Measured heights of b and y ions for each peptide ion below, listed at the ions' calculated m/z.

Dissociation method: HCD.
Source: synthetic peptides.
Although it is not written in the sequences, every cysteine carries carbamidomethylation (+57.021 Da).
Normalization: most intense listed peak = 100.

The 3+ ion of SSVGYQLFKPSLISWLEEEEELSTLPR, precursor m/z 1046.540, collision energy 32
• 175.119/49% y(1)
• 272.172/100% y(2)
• 385.256/32% y(3)
• 486.303/32% y(4)
• 573.336/75% y(5)
• 622.283/14% b(6)
• 686.420/38% y(6)
• 735.367/10% b(7)
• 815.462/30% y(7)
• 847.451/13% b(15)^2
• 882.436/15% b(8)
• 944.505/34% y(8)
• 968.514/39% b(17)^2
• 1010.531/16% b(9)
• 1073.547/41% y(9)
• 1202.590/35% y(10)
• 1331.633/56% y(11)
• 1444.717/23% y(12)

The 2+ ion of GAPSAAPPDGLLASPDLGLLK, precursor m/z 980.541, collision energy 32
• 147.113/8% y(1)
• 226.119/5% b(3)
• 260.197/10% y(2)
• 313.151/6% b(4)
• 384.188/15% b(5)
• 430.302/6% y(4)
• 455.225/21% b(6)
• 543.386/16% y(5)
• 552.278/2% b(7)
• 704.906/8% y(14)^2
• 753.432/100% y(15)^2
• 755.466/18% y(7)
• 842.498/15% y(8)
• 913.535/14% y(9)
• 1026.619/10% y(10)
• 1139.703/3% y(11)
• 1196.725/7% y(12)
• 1311.752/3% y(13)
• 1408.805/16% y(14)
• 1505.857/46% y(15)
• 1576.895/4% y(16)
• 1734.964/2% y(18)

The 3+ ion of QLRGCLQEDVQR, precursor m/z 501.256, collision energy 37
• 175.119/53% y(1)
• 201.627/1% y(3)^2
• 228.140/10% b(4)^2
• 242.150/6% b(2)
• 259.140/1% y(4)^2
• 303.178/35% y(2)
• 308.155/8% b(5)^2
• 387.691/1% y(6)^2
• 398.251/4% b(3)
• 402.246/100% y(3)
• 455.272/48% b(4)
• 517.273/76% y(4)
• 615.303/58% b(5)
• 630.809/9% y(10)^2
• 646.315/99% y(5)
• 687.351/7% y(11)^2
• 728.387/29% b(6)
• 774.374/29% y(6)
• 856.446/6% b(7)
• 887.458/3% y(7)
• 1100.515/2% b(9)
• 1104.510/1% y(9)

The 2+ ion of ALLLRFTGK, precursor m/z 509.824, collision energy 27
• 147.113/15% y(1)
• 185.128/60% b(2)
• 204.134/23% y(2)
• 298.213/19% b(3)
• 305.182/8% y(3)
• 361.221/4% y(6)^2
• 411.297/2% b(4)
• 417.763/80% y(7)^2
• 452.250/6% y(4)
• 474.305/47% y(8)^2
• 567.398/9% b(5)
• 608.352/22% y(5)
• 714.466/6% b(6)
• 721.436/58% y(6)
• 815.514/21% b(7)
• 834.520/100% y(7)
• 872.535/22% b(8)
• 947.604/3% y(8)

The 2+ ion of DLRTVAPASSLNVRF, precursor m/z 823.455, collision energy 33
• 166.086/4% y(1)
• 229.118/3% b(2)
• 322.187/2% y(2)
• 377.216/1% b(7)^2
• 385.219/5% b(3)
• 412.735/1% b(8)^2
• 421.256/1% y(3)
• 456.251/1% b(9)^2
• 486.267/2% b(4)
• 495.772/1% y(9)^2
• 499.767/1% b(10)^2
• 585.336/2% b(5)
• 648.383/1% y(5)
• 656.373/7% b(6)
• 662.865/1% b(13)^2
• 709.399/4% y(13)^2
• 735.415/2% y(6)
• 740.915/8% b(14)^2
• 765.941/100% y(14)^2
• 822.447/2% y(7)
• 893.484/2% y(8)
• 911.495/2% b(9)
• 990.537/13% y(9)
• 998.527/3% b(10)
• 1061.574/6% y(10)
• 1111.611/2% b(11)
• 1160.642/3% y(11)
• 1225.654/3% b(12)
• 1261.690/5% y(12)
• 1324.722/1% b(13)

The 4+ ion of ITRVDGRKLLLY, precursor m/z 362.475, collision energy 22
• 182.081/20% y(1)
• 295.165/2% y(2)
• 347.217/1% b(9)^3
• 384.912/9% b(10)^3
• 411.587/3% y(10)^3
• 422.607/6% b(11)^3
• 431.779/16% y(7)^2
• 445.270/100% y(11)^3
• 463.780/1% b(8)^2
• 489.293/1% y(8)^2
• 520.322/11% b(9)^2
• 576.864/34% b(10)^2
• 585.336/4% b(5)